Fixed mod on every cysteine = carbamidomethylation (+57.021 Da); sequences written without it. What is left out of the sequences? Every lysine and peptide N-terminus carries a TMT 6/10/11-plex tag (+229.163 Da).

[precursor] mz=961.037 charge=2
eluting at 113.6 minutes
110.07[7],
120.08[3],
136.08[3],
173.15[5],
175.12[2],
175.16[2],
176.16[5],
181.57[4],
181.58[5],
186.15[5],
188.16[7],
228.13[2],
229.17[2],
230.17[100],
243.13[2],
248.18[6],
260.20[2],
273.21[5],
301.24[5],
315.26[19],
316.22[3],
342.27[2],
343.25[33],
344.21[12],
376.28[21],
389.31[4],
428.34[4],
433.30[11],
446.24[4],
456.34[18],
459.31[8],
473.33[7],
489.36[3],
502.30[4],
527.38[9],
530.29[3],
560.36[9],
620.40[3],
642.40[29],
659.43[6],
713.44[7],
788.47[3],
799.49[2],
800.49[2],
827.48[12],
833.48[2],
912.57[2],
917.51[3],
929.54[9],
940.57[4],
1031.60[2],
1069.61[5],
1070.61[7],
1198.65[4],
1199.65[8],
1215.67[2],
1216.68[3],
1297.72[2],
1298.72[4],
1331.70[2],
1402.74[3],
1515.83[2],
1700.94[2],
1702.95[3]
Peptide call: LLADANLEEVTM[Oxidation]K (confidence 0.99)
Modified residues: oxidation on M12 | Formula: C78[13C]8H147N17[15N]2O27S | Monoisotopic mass: 1920.0644 Da | Neutral mass: 1920.059 Da
Matched peaks: 376.28 y1, 343.25 b1, 456.34 b2, 527.38 b3, 642.40 b4, 713.44 b5, 827.48 b6, 940.57 b7, 1069.61 b8, 1198.65 b9, 1297.72 b10, 459.31 y2-CH4SO, 560.36 y3-CH4SO, 659.43 y4-CH4SO, 788.47 y5-CH4SO, 917.51 y6-CH4SO, 1215.67 y9-CH4SO, 315.26 a1, 428.34 a2, 799.49 a6, 912.57 a7, 230.17 cleaved tag, 1070.61 b8 iso1

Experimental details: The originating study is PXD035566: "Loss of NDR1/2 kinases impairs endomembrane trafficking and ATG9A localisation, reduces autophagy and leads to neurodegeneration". The biological material was derived from Mus musculus. The sample: strain: C57BL/6J background; material: hippocampus; time: postnatal day 20; extract: total proteome (phospho-enrichment flow-through), high-pH reversed-phase fraction; tmt mix: 5 control and 5 Ndr1/2 double knockout hippocampi; fraction: high-pH fraction 4. The digestion used trypsin. Fragment spectra were generated by HCD and measured on Orbitrap Eclipse.